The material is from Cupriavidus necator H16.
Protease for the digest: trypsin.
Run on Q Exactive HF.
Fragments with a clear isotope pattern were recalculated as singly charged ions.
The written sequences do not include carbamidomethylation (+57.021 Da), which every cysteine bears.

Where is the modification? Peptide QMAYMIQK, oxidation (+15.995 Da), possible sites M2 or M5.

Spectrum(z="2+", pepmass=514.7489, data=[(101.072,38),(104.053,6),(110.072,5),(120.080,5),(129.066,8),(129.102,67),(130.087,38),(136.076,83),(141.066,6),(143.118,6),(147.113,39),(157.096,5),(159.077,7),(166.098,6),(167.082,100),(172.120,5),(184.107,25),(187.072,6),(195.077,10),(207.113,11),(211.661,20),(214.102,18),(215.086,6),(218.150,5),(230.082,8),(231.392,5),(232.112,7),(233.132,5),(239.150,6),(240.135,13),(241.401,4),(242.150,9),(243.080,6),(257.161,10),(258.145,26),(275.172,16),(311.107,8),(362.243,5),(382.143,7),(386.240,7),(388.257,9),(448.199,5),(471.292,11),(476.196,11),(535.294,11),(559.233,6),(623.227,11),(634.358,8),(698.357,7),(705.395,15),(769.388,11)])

QMAYM[Oxidation]IQK, modified at M5. Agreement with y4 at 535.294, y5 at 698.357 and y6 at 769.388 is found for M5 but not for M2.

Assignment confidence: 99%
Peaks accounted for:
mz,ion
101.072,a1
104.053,imm. M
129.102,y1-H2O
130.087,y1-NH3
136.076,imm. Y
147.113,y1
232.112,a2
242.150,internal IQ
243.080,b2-NH3
257.161,y2-H2O
258.145,y2-NH3
275.172,y2
311.107,internal YM[Oxidation]
382.143,internal AYM[Oxidation]
388.257,y3
471.292,y4-CH4SO
476.196,b4-H2O
535.294,y4
623.227,b5-H2O
634.358,y5-CH4SO
698.357,y5
705.395,y6-CH4SO
769.388,y6